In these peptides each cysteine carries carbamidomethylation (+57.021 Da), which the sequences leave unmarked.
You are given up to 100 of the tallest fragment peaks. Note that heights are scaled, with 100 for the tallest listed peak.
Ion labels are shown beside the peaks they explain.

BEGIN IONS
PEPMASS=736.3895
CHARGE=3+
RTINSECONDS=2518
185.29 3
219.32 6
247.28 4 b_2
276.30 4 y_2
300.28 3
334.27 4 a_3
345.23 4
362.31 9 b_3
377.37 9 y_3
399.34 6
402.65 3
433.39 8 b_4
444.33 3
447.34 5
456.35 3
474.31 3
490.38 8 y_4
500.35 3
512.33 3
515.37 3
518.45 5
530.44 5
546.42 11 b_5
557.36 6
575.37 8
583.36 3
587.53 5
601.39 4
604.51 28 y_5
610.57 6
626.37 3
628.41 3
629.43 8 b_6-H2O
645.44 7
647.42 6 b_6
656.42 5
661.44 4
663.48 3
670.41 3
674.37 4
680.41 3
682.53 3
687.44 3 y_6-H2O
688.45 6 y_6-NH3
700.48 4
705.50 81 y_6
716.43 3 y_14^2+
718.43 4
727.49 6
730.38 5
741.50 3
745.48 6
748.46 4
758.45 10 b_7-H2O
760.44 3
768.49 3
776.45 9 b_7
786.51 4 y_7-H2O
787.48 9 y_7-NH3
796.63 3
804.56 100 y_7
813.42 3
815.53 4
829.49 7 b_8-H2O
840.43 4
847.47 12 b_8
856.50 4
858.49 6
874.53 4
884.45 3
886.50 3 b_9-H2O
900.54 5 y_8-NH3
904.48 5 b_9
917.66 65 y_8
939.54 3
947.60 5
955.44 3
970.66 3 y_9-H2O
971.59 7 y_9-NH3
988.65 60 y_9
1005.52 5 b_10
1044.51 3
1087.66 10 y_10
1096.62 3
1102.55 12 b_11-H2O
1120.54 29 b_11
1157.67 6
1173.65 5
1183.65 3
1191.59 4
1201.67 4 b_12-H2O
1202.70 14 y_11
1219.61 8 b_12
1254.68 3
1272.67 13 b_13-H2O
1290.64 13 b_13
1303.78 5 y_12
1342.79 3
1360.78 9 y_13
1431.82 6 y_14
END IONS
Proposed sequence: VFDALTEAGTDVAIVTNLTTR
How sure: confident
Modified residues: none
Monoisotopic mass: 2206.1481 Da
Explained intensity: 72%
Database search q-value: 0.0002
Neutral mass: 2206.147 Da

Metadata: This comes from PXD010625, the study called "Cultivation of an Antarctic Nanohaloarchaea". Peptides were produced with trypsin as the protease. Analysis was carried out on Orbitrap Fusion Lumos. Low-resolution MS/MS; allow 0.5 m/z on fragment masses.